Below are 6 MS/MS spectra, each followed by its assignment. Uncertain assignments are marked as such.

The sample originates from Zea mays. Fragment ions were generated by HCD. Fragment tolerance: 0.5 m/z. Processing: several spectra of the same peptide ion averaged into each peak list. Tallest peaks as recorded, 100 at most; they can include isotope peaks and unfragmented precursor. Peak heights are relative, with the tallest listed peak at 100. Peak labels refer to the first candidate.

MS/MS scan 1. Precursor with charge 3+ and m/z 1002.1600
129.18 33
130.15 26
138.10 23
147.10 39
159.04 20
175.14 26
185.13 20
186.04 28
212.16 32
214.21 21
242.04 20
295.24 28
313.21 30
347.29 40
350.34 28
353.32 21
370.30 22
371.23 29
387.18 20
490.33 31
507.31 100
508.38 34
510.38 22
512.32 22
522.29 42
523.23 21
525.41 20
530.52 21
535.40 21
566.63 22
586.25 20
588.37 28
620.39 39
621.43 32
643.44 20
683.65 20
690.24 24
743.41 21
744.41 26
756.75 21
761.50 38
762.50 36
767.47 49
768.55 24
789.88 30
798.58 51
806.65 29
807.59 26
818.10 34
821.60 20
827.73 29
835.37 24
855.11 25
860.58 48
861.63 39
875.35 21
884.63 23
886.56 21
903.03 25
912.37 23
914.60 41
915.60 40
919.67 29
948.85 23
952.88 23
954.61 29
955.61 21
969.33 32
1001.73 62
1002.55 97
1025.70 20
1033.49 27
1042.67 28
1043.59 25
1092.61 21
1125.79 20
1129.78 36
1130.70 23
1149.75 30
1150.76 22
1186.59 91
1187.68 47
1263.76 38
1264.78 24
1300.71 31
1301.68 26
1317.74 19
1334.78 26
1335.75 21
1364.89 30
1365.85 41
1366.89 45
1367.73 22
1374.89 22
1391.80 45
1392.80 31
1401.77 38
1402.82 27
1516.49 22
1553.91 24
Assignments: y1-H2O (129.18), y1 (147.10), y3 (347.29), b3 (350.34), b5-H2O or y4-NH3 (490.33), y4 (507.31), y5 (620.39), b8-H2O (743.41), b8 (761.50), y6 (767.47), y6 13C (768.55), b9 (860.58), y7 (914.60), y17-H2O^2 or a10 (919.67), y8 (1042.67), y9 (1129.78), y9 13C (1130.70), b12 (1149.75), b12 13C (1150.76), y10 (1186.59), y10 13C (1187.68), b13 (1263.76), b13 13C (1264.78), y11 (1301.68), b14-NH3 (1317.74), b14 (1334.78), b14 13C (1335.75), b15 (1391.80), b15 13C (1392.80)
Suggested sequence: LVHTGPGVVSMANAGPNTN[+0.9840]GSQFFIC[+57.0215]TVK, probability 0.60; alternatively LVHTGPGVVSMAN[+0.9840]AGPNTNGSQFFIC[+57.0215]TVK, probability 0.20; alternatively LVHTGPGVVSMANAGPN[+0.9840]TNGSQFFIC[+57.0215]TVK, probability 0.15; alternatively LVHTGPGVVSMANAGPNTNGSQ[+0.9840]FFIC[+57.0215]TVK, probability 0.05
Same sequence; the site is what is uncertain.

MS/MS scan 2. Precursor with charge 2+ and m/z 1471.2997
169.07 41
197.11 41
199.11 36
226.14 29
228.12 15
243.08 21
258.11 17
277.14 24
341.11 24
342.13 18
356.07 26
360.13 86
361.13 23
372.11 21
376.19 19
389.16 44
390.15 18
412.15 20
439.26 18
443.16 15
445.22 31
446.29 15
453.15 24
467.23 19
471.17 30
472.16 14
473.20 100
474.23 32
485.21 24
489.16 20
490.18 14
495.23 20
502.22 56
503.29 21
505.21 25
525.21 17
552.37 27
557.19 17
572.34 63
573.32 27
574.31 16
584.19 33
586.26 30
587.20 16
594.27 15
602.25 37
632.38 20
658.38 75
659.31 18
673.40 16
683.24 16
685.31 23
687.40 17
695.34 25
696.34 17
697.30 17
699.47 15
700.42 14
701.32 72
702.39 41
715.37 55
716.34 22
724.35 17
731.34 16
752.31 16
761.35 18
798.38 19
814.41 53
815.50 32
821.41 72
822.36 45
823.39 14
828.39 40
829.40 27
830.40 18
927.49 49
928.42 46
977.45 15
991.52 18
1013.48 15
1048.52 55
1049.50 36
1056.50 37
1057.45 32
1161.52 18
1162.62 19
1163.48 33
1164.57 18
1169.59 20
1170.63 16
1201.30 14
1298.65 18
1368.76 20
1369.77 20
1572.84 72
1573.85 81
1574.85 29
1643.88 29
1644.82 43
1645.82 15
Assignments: a2 (199.11), y2-NH3 (258.11), b3 (356.07), y3-NH3 (372.11), y3 (389.16), b4 (453.15), y4-NH3 (485.21), y4 (502.22), y4 13C (503.29), b5 (552.37), y6 (658.38), y6 13C (659.31), a6 (687.40), b6-H2O (697.30), b6 (715.37), b6 13C (716.34), y7 (821.41), y7 13C (822.36), b7 (828.39), b7 13C (829.40), b8 (927.49), y9 (991.52), y10 (1048.52), y10 13C (1049.50), b9 (1056.50), y11 (1161.52), b10 (1169.59), b10 13C (1170.63), b11 (1298.65), y15 (1572.84), y15 13C (1573.85), y16 (1643.88)
Suggested sequence: LLEPVYLVEIQ[+0.9840]APENALGGIYGVLNQK, probability 0.95
Modifications: deamidation on Q11; Stretches of unproven order: L1-E3, P13-A16, G19-I20, G22-V23, N25-K27

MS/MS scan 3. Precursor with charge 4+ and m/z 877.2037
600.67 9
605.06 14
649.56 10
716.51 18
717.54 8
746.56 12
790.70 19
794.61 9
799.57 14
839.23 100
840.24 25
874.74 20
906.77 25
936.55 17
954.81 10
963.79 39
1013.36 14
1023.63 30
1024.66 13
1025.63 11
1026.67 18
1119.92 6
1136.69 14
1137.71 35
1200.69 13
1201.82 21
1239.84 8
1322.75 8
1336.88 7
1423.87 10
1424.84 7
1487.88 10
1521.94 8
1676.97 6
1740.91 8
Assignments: y18^3 (605.06), y7 (716.51), y7 13C (717.54), y24^3 (839.23), b16-H2O^2 (874.74), y18^2 (906.77), y19-H2O^2 (954.81), y19^2 (963.79), y20^2 (1013.36), y11 (1200.69), a11 (1239.84), y27-H2O^2 (1423.87), y14 (1487.88), b15-H2O (1676.97), y17 (1740.91)
Suggested sequence: MNPLVSVLHLYDVVNAPGVTADISHM[+15.9949]NTGAVVR, probability 0.90
Modifications: oxidation on M26; Stretches of unproven order: M1-H9, L10-V13, P17-V19, T20-D22, I23-M26, N27-R33

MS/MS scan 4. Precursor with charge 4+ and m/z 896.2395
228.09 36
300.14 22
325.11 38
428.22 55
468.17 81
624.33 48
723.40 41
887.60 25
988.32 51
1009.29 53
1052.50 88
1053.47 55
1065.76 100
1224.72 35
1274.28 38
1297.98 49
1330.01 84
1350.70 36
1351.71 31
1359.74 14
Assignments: a5 (428.22), y5 or b7 (624.33), y6 (723.40), y24^3 (887.60), y17^2 (988.32), y9 (1052.50), y9 13C (1053.47), y24^2 (1330.01), y12 (1351.71)
Suggested sequence: LTGLAPADAILVASSILHM[+15.9949]LNLAN[+0.9840]LAEEVQIAHR, probability 0.30; alternatively LTGLAPADAILVASSILHM[+15.9949]LN[+0.9840]LANLAEEVQIAHR, probability 0.25
Same sequence; the site is what is uncertain.

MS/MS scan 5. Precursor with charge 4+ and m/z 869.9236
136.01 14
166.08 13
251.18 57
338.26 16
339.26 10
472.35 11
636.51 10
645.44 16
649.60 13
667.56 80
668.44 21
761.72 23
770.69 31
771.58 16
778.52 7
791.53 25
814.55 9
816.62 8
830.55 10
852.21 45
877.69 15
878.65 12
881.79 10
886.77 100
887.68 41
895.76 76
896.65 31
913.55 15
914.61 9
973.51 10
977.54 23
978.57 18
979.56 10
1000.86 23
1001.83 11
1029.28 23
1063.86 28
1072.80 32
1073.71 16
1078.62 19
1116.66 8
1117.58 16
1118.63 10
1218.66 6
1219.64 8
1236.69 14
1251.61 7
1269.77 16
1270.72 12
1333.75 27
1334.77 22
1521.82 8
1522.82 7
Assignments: imm. Y (136.01), b2 (251.18), b3 (338.26), b5 (645.44), y12^2 or b18^3 (667.56), b14^2 (770.69), y7 (791.53), b15^2 (852.21), b16-H2O^2 (886.77), b16^2 (895.76), y8 (977.54), y8 13C (978.57), b18^2 (1000.86), b19^2 (1029.28), b20^2 (1072.80), y9 (1078.62), b10 (1117.58), b10 13C (1118.63), y11-H2O (1218.66), y11-NH3 (1219.64), y11 (1236.69), y12 (1333.75), y12 13C (1334.77), b14-H2O (1521.82)
Suggested sequence: LHSFC[+57.0215]QSTGVHLTAYSPLGSPGTTWM[+15.9949]NGNVLK, probability 0.90
Modifications: carbamidomethylation on C5 and oxidation on M26; Stretches of unproven order: L1-H2, F4-C5, Q6-V10, H11-A14, P17-L18, G22-T23, M26-K32

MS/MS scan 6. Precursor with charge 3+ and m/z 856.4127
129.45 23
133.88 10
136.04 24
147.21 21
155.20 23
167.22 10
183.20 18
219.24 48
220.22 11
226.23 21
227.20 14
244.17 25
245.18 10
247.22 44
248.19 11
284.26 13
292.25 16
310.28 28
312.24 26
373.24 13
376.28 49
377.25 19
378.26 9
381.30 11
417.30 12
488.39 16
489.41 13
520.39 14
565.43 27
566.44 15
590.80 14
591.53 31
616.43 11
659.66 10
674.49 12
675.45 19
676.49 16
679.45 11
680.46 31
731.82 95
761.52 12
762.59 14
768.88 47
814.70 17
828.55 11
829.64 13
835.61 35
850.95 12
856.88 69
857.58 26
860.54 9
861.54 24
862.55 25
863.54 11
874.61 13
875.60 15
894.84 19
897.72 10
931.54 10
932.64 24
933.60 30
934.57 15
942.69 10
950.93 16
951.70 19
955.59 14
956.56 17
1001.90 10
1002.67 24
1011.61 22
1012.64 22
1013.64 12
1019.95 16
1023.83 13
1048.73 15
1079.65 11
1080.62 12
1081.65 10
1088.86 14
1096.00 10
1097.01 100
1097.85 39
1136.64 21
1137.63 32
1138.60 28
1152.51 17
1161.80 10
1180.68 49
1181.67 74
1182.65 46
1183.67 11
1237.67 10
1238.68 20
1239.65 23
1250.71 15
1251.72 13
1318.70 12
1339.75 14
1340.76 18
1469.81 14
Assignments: imm. Y (136.04), y1 (147.21), a2 (219.24), b2 (247.22), y2-H2O (292.25), y2 (310.28), b3 (376.28), y3 (381.30), y5 (565.43), y10^2 (591.53), b11-H2O^2 (616.43), y6 (680.46), y19^3 (731.82), y15^2 (894.84), y8 (956.56), y17^2 (1019.95), y19^2 (1097.01), b10 (1136.64), y10 (1181.67), y10 13C (1182.65), y11 (1318.70)
Suggested sequence: M[+15.9949]VEPGHLDQLLHPQFEN[+0.9840]PSAYK, probability 0.60; alternatively M[+15.9949]VEPGHLDQLLHPQ[+0.9840]FENPSAYK, probability 0.25; alternatively M[+15.9949]VEPGHLDQ[+0.9840]LLHPQFENPSAYK, probability 0.10
Same sequence; the site is what is uncertain.